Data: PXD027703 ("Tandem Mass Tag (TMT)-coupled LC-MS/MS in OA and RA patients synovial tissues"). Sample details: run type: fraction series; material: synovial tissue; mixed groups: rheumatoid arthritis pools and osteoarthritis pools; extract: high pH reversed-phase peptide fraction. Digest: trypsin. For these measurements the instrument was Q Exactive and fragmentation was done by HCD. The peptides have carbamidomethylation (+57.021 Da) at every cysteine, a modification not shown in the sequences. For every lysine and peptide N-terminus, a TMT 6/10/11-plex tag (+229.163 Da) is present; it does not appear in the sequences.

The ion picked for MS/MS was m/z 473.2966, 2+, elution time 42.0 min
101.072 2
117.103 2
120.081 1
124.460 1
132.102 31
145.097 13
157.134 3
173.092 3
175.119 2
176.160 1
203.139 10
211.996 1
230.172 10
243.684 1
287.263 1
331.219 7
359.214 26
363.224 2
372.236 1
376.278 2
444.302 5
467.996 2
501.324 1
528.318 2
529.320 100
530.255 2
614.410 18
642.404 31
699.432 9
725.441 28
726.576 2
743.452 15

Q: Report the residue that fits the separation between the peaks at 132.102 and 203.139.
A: The two peaks differ by 71.037; this matches alanine (A), residue mass 71.037.

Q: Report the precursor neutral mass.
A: First m/z − 1.00728, then × 2: 944.579 Da.

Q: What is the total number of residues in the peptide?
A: The peptide is 7 residues long.

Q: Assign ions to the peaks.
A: 132.102 -> y1 | 203.139 -> y2 | 359.214 -> b1 | 529.320 -> b3 | 642.404 -> b4 | 743.452 -> b5 | 725.441 -> b5-H2O | 331.219 -> a1 | 444.302 -> a2 | 501.324 -> a3 | 614.410 -> a4 | 145.097 -> internal TA-CO | 173.092 -> internal TA | 230.172 -> cleaved tag

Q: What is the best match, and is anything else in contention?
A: ELGITAL
Estimated probability: 95%
Other possibilities: none in contention

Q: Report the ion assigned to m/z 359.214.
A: The signal at m/z 359.214 is annotated b1: the first residue (E), charge 1+.

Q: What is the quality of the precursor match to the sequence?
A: The calculated value is m/z 473.2945, and the resulting error is +4.3 ppm.

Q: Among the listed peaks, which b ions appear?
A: b1, b3, b4 and b5.